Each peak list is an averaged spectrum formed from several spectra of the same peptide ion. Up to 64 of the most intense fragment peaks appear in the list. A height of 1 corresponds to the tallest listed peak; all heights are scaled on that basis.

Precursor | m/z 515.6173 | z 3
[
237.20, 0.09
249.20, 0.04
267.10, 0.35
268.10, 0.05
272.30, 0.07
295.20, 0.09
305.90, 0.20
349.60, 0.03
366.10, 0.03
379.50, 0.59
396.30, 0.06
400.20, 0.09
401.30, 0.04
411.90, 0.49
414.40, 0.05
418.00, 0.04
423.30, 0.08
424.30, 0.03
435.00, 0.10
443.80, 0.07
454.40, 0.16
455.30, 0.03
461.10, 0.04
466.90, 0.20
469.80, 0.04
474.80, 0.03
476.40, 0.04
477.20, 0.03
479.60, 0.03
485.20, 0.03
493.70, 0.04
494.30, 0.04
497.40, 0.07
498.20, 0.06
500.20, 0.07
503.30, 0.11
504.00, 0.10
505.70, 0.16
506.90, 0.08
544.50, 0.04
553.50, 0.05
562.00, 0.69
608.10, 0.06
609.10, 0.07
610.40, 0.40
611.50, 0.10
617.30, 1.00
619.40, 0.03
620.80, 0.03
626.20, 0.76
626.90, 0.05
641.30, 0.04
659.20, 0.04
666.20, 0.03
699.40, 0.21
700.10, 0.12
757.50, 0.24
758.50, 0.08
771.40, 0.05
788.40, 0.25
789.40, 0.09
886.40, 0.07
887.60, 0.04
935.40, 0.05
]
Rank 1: FFQVHEFPIKPR (prob. 0.99)
PTMs: none
Elemental formula: C76H109N19O16
Calculated mass: 1543.8300 Da
Matched intensity: 58%
Taxon: Schizosaccharomyces pombe
Order taken from the database: V4-H5, P8-I9, P11-R12
Fragment ions: 272.30 (y2), 400.20 (y3), 610.40 (y5), 305.90 (y5++), 757.50 (y6), 379.50 (y6++), 443.80 (y7++), 562.00 (y9++), 626.20 (y10++), 699.40 (y11++), 466.90 (y11+++), 295.20 (b2), 423.30 (b3), 788.40 (b6), 935.40 (b7), 435.00 (y7-H2O++), 503.30 (y8-H2O++), 641.30 (b5-H2O), 771.40 (b6-NH3), 267.10 (a2), 424.30 (b3 M+1), 611.50 (y5 M+1), 758.50 (y6 M+1), 789.40 (b6 M+1)

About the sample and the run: The origin of the sample is Schizosaccharomyces pombe. Peptides were fragmented with CID. Fragment m/z values are accurate only to about 0.5.